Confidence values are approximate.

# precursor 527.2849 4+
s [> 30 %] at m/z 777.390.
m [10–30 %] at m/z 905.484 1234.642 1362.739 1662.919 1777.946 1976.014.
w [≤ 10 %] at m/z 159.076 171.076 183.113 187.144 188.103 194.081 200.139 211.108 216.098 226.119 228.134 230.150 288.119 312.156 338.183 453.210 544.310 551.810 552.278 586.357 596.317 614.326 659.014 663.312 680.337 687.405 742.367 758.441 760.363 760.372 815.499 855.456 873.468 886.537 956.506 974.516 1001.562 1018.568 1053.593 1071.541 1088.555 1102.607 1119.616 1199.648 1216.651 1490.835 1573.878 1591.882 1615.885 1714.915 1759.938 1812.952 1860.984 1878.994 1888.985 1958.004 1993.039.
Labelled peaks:
m/z 188.103: int NT-CO
m/z 200.139: a2
m/z 211.108: b2-NH3
m/z 216.098: int NT
m/z 226.119: int PQ
m/z 228.134: b2
m/z 230.150: int TK
m/z 288.119: int TN[Deamidated]A
m/z 312.156: b3-NH3
m/z 338.183: y2
m/z 453.210: y3
m/z 552.278: y4
m/z 596.317: int PQVDR
m/z 663.312: y5-NH3
m/z 680.337: y5
m/z 760.363: y6-NH3
m/z 777.390: y6
m/z 855.456: b8-NH3
m/z 905.484: y7
m/z 1018.568: y8
m/z 1071.541: b10-NH3
m/z 1088.555: b10
m/z 1119.616: y9
m/z 1234.642: y10
m/z 1362.739: y11
m/z 1490.835: y12
m/z 1573.878: y13-H2O
m/z 1591.882: y13
m/z 1662.919: y14
m/z 1759.938: y15-H2O
m/z 1777.946: y15
m/z 1860.984: y16-H2O
m/z 1878.994: y16
m/z 1976.014: y17-NH3
m/z 1993.039: y17
Hits: {"LNTN[Deamidated]ATKKDTIKPQVDRY": "95%"}
Calculated monoisotopic mass: 2105.1117 Da
Error: -0.6 ppm
Bond coverage: 16 of 17
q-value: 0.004
Precursor neutral mass: 2105.110 Da

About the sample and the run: The sample originates from Caenorhabditis elegans. The sample: strain: syp-4::ha(ie29); gfp::cosa-1(meIs8); genotype: HA-tagged SYP-4, GFP-tagged COSA-1; material: meiotic nuclei from germline; time: young adult (48 hours after L1); medium: peptone-enriched nematode growth medium with E. coli OP50; treatment: bait: anti-HA antibody (SYP-4::HA); extract: anti-HA immunoprecipitation, in-gel digestion. The digest was prepared with chymotrypsin.